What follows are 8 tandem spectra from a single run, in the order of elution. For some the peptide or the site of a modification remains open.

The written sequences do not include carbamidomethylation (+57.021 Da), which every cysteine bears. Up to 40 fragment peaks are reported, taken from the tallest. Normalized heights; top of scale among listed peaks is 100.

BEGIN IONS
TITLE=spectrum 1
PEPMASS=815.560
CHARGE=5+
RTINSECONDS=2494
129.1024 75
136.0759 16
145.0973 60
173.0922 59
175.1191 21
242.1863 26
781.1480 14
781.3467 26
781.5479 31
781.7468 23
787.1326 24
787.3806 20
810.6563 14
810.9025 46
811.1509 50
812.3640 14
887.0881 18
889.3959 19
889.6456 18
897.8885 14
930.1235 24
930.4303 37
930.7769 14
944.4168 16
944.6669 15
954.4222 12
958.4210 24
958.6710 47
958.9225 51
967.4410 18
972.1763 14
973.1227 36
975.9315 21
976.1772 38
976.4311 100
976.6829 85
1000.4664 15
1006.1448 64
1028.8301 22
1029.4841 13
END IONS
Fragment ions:
| m/z | ion |
|---|---|
| 897.8885 | y17^2 |
| 975.9315 | y19^2 |
| 781.1480 | y37^5 |
| 173.0922 | b2 |
| 129.1024 | y1-18 |
| 781.3467 | y15-17^2 |
| 145.0973 | a2 |
| 136.0759 | imm. Y |
Top hit: TAAGGYSDDINKQHDTTNAYGVDTGRQHSSGGYDGDTNK, 0.60

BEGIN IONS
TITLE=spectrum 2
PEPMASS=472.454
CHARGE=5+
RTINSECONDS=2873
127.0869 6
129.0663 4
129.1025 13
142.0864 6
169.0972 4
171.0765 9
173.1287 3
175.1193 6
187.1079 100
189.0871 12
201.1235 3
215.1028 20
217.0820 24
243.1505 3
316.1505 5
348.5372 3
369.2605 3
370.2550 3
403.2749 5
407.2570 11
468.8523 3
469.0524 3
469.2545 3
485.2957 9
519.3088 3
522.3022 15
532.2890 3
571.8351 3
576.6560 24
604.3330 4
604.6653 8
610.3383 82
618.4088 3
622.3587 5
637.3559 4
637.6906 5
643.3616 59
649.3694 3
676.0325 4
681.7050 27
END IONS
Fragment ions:
| m/z | ion |
|---|---|
| 175.1193 | y1 |
| 485.2957 | y4 |
| 243.1505 | y4^2 |
| 407.2570 | y7^2 |
| 522.3022 | y9^2 |
| 348.5372 | y9^3 |
| 571.8351 | y10^2 |
| 622.3587 | y11^2 |
| 519.3088 | y14^3 |
| 576.6560 | y16^3 |
| 610.3383 | y17^3 |
| 643.3616 | y18^3 |
| 681.7050 | y19^3 |
| 215.1028 | b2 |
| 316.1505 | b3 |
| 187.1079 | a2 |
| 468.8523 | parent-18^5 |
| 469.0524 | parent-17^5 |
| 173.1287 | VT-28 internal |
| 189.0871 | TD-28 internal |
| 201.1235 | VT internal |
| 217.0820 | TD internal |
| 469.2545 | parent-17^5 M+1 |
Top hit: DVTDVTGDRGVTVTETKVPGRR, 0.99
Elemental formula: C97H168N32O36 | Monoisotopic mass: 2357.2299 Da | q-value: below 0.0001

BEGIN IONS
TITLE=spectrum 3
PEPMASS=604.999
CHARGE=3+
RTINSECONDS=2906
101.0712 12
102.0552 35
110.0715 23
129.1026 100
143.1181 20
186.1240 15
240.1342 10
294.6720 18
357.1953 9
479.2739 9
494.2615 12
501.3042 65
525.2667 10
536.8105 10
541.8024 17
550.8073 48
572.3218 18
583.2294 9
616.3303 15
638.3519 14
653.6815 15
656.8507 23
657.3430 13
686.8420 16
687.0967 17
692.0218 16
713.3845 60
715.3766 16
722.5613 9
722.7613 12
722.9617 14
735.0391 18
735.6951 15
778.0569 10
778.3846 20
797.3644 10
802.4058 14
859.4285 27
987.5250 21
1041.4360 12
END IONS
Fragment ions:
| m/z | ion |
|---|---|
| 501.3042 | y5 |
| 616.3303 | y6 |
| 713.3845 | y7 |
| 357.1953 | y7^2 |
| 715.3766 | b7 |
| 802.4058 | b8 |
| 859.4285 | b9 |
| 987.5250 | b10 |
| 494.2615 | b10^2 |
| 550.8073 | b11^2 |
| 656.8507 | b13^2 |
| 129.1026 | y1-18 |
| 541.8024 | b11-18^2 |
| 102.0552 | imm. E |
Top hit: SASREIASGKIPDPGSLK, 0.90
Elemental formula: C77H133N23O27 | Monoisotopic mass: 1811.9741 Da | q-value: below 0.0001

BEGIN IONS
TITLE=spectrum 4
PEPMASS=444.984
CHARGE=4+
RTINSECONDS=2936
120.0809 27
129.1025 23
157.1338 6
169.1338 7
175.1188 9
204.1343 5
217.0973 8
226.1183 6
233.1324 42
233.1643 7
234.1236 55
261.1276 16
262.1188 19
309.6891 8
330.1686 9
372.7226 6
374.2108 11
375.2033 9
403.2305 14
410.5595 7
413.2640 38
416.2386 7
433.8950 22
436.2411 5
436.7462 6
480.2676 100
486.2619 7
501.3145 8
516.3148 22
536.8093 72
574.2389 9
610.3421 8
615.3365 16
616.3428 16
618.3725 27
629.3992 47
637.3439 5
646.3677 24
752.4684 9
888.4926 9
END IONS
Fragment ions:
| m/z | ion |
|---|---|
| 618.3725 | y5 |
| 309.6891 | y5^2 |
| 574.2389 | b5 |
| 129.1025 | y1-18 |
| 120.0809 | imm. F |
Top hit: ACRDAISANSIPAFRK, 0.60
Apparently also in the isolation window: NFLAGSKDNVIR, 3+, precursor 445.25. Ions: y1 175.1188, b2 262.1188, b3 375.2033, y4 501.3145, y5 616.3428, y8 888.4926

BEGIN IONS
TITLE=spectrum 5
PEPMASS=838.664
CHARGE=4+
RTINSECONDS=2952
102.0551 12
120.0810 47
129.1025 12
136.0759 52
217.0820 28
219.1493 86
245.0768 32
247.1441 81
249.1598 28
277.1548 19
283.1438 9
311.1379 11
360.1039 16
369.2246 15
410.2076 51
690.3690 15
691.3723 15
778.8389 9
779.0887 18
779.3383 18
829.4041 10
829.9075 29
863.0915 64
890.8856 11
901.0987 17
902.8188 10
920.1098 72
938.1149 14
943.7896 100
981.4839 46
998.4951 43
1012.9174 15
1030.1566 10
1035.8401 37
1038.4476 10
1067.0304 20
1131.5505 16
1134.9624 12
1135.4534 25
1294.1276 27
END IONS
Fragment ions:
| m/z | ion |
|---|---|
| 998.4951 | y17^2 |
| 1067.0304 | y18^2 |
| 1131.5505 | y19^2 |
| 1294.1276 | y22^2 |
| 863.0915 | y22^3 |
| 901.0987 | y23^3 |
| 920.1098 | y24^3 |
| 943.7896 | y25^3 |
| 981.4839 | y26^3 |
| 1035.8401 | y27^3 |
| 247.1441 | b2 |
| 410.2076 | b3 |
| 129.1025 | y1-18 |
| 219.1493 | a2 |
| 249.1598 | YL-28 internal |
| 277.1548 | YL internal |
| 283.1438 | FY-28 internal |
| 311.1379 | FY internal |
| 102.0551 | imm. E |
| 120.0810 | imm. F |
| 136.0759 | imm. Y |
Top hit: VFYLAGNPDIEHPETMQQQQQQKSHGGRK, 0.90
Elemental formula: C144H223N45O46S | Monoisotopic mass: 3350.6215 Da | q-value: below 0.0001

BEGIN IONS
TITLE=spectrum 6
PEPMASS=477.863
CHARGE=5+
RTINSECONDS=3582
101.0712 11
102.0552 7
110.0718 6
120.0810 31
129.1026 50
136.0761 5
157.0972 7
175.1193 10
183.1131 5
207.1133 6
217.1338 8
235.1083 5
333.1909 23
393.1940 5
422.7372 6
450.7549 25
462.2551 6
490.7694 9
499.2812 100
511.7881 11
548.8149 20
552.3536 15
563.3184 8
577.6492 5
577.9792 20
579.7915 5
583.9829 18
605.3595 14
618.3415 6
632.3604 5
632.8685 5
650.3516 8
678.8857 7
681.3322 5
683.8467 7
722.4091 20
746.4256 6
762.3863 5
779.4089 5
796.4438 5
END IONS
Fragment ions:
| m/z | ion |
|---|---|
| 175.1193 | y1 |
| 450.7549 | y7^2 |
| 499.2812 | y8^2 |
| 333.1909 | y8^3 |
| 548.8149 | y9^2 |
| 605.3595 | y10^2 |
| 678.8857 | y11^2 |
| 722.4091 | y12^2 |
| 563.3184 | y14^3 |
| 490.7694 | y8-17^2 |
| 681.3322 | b6-17 |
| 579.7915 | b10-18^2 |
| 101.0712 | a1 |
| 207.1133 | FS-28 internal |
| 235.1083 | FS internal |
| 102.0552 | imm. E |
| 120.0810 | imm. F |
Top hit: QVKNNNPFSFLVPPKESQRR, 0.90
Elemental formula: C106H169N33O30 | Monoisotopic mass: 2384.2713 Da | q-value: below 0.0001

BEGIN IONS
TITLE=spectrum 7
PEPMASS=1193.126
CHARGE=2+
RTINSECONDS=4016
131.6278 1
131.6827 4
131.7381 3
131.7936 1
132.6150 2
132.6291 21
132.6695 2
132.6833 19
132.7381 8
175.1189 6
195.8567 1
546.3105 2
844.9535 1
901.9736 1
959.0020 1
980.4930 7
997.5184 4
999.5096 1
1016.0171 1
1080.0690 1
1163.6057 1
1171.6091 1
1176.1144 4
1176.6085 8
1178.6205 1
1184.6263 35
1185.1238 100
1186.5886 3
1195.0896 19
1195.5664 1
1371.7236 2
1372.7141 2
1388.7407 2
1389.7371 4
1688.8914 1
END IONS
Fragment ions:
| m/z | ion |
|---|---|
| 175.1189 | y1 |
| 546.3105 | y4 |
| 997.5184 | y8 |
| 1388.7407 | b12 |
| 980.4930 | y8-17 |
| 1371.7236 | b12-17 |
| 1184.6263 | parent-17^2 |
Top hit: QVKNNNPFSFLVPPQESQRR, 0.60

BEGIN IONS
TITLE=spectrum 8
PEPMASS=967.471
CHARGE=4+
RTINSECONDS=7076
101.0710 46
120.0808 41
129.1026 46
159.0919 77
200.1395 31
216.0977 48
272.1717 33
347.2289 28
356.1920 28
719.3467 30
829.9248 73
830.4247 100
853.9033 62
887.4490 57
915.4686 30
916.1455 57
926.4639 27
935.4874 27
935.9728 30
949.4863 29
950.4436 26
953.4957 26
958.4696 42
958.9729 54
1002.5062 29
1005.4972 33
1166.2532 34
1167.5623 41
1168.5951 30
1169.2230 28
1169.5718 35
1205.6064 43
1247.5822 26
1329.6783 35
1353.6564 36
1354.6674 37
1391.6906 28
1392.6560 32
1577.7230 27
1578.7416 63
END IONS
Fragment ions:
| m/z | ion |
|---|---|
| 1005.4972 | y10 |
| 719.3467 | b6 |
| 915.4686 | b8 |
| 1002.5062 | b9 |
| 1329.6783 | b12 |
| 1578.7416 | y16-18 |
| 1167.5623 | y23-18^2 |
| 120.0808 | imm. F |
| 159.0919 | imm. W |
Top hit: RSNVFDPVSLDVWDPLEGFPFSTANAGESSAIANTR, 0.60

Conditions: Experimental condition: material: tempeh; extract: SDS lysate, S-Trap tryptic peptides. The peptides result from digestion with trypsin. The peptide ions were fragmented by HCD; the mass spectrometer was Orbitrap Exploris 480.